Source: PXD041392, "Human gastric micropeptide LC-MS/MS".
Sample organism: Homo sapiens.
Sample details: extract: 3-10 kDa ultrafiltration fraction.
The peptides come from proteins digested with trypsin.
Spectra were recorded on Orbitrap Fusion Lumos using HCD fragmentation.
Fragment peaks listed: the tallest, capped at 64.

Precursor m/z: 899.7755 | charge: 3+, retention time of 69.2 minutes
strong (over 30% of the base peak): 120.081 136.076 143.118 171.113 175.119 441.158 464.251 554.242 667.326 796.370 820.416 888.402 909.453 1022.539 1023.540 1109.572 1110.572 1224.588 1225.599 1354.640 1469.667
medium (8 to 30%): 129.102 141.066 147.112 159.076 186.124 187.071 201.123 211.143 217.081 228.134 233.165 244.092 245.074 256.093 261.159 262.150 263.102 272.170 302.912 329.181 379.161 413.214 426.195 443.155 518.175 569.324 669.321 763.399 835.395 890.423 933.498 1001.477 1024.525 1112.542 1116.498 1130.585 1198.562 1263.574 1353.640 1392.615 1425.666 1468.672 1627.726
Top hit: VTNGELLAQYMADAASELGPTTPYGK, about even
Observed mass: 2696.305 Da
Fragment annotation:
m/z 796.37: y16-NH3 2+
m/z 909.45: b9-NH3
m/z 136.08: imm. Y
m/z 464.25: y4
m/z 820.42: y8
m/z 129.10: y1-H2O
m/z 763.40: y7
m/z 147.11: y1
m/z 201.12: b2
m/z 933.50: y9
m/z 186.12: y2-H2O